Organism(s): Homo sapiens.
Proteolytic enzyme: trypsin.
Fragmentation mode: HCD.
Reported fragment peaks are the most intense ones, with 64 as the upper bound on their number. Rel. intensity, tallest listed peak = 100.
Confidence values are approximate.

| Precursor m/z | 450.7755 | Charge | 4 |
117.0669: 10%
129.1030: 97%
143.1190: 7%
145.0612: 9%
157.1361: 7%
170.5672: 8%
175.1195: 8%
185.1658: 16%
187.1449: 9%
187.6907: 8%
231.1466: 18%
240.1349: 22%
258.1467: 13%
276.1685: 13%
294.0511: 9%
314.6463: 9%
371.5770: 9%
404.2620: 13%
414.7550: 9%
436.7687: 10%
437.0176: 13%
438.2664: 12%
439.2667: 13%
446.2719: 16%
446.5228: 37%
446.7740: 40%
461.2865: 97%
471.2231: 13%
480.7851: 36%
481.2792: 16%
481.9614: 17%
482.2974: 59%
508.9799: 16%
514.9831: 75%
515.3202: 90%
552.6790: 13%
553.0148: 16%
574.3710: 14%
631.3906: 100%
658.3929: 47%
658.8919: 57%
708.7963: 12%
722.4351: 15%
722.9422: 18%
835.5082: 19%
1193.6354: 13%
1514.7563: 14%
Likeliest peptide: GSLVKNLKDTLGLGKTR (99%)
PTMs: none | Calculated mass: 1799.0629 Da | Mass error: +5.6 ppm | Backbone bonds with an ion: 11 of 16 | Protein: Cytoplasmic protein NCK2 (NCK2, O43639) | Protein positions: 65-81 | Precursor neutral mass: 1799.073 Da
Peak identities:
| m/z | ion |
|---|---|
| 631.3906 | y6 |
| 461.2865 | y4 |
| 515.3202 | y14^3 isotope |
| 514.9831 | y14^3 |
| 658.8919 | y12^2 isotope |
| 658.3929 | y12^2 |
| 446.7740 | parent-NH3^4 isotope |
| 446.5228 | parent-NH3^4 |
| 480.7851 | y9^2 |
| 240.1349 | b3-H2O |
| 722.9422 | y13^2 isotope |
| 231.1466 | y4^2 |
| 481.9614 | y13^3 |
| 508.9799 | b15^3 |
| 553.0148 | y15^3 isotope |
| 446.2719 | parent-H2O^4 |
| 722.4351 | y13^2 |
| 574.3710 | y5 |
| 404.2620 | y3 |
| 439.2667 | y12^3 |
| 276.1685 | y2 |
| 258.1467 | b3 |
| 552.6790 | y15^3 |
| 117.0669 | a2 |
| 414.7550 | y8-NH3^2 |
| 145.0612 | b2 |
| 175.1195 | y1 |